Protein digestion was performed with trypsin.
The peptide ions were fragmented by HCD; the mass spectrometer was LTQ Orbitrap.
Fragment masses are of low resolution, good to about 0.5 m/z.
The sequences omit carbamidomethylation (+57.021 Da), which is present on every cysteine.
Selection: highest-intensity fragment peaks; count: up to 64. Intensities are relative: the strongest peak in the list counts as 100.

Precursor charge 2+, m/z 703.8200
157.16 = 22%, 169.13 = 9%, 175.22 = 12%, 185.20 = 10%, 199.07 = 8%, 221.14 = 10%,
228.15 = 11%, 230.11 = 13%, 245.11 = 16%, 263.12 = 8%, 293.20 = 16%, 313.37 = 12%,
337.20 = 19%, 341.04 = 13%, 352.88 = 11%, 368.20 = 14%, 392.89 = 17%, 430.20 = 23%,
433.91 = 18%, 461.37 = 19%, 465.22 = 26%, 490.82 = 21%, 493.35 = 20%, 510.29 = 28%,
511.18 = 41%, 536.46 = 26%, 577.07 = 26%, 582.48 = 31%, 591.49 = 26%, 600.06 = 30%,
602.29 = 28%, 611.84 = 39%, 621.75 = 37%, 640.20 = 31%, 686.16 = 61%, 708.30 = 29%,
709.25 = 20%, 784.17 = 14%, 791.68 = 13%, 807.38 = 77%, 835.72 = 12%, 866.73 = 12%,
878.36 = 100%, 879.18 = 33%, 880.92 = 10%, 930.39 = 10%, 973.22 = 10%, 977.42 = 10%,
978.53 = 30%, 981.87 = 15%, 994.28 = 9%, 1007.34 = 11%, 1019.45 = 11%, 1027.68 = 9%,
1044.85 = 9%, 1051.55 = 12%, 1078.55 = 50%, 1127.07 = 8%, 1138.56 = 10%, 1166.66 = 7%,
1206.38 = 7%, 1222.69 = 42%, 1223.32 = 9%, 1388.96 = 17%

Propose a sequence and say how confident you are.
SPGSTVAVNCGSDR (confidence 99%)

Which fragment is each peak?
  157.16 a2 or y1-18
  175.22 y1
  185.20 b2
  430.20 b5
  511.18 b6-18
  611.84 y12^2
  708.30 y6
  807.38 y7
  878.36 y8
  879.18 y8 isotope
  977.42 y9
  1078.55 y10
  1222.69 y12

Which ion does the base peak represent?
The ion y8 accounts for m/z 878.36: the last 8 residues (AVNCGSDR), charge 1+.

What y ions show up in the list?
y1, y6, y7, y8, y9, y10 and y12.

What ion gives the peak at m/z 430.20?
m/z 430.20 is due to b5, that is, the first 5 residues (SPGST), charge 1+.